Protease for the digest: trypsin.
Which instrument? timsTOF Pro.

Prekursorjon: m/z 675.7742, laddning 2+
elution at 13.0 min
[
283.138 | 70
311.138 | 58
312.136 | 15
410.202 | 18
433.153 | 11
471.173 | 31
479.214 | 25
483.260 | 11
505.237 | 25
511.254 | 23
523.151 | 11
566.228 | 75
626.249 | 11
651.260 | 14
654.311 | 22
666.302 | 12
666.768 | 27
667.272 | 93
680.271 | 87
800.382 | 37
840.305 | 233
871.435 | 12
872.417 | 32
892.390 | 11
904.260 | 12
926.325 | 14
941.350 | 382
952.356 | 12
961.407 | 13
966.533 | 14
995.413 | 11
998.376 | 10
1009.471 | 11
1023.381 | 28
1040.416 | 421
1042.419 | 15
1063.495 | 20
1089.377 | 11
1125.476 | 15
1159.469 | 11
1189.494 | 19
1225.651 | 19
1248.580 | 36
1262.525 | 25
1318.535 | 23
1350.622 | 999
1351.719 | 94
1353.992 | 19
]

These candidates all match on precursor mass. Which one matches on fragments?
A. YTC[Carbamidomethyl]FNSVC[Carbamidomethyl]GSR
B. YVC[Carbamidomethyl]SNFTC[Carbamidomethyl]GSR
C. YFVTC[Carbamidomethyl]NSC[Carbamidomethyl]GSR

It's C: YFVTC[Carbamidomethyl]NSC[Carbamidomethyl]GSR. The matched b and y ions number 0 for A, 0 for B and 9 for C.

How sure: firm
Annotation: y5 at 566.228; y6 at 680.271; y7 at 840.305; y8 at 941.350; y8++ at 471.173; y9 at 1040.416; b2 at 311.138; b3 at 410.202; b4 at 511.254; y9-NH3 at 1023.381; a2 at 283.138; a4 at 483.260; precursor-H2O++ at 666.768; precursor-NH3++ at 667.272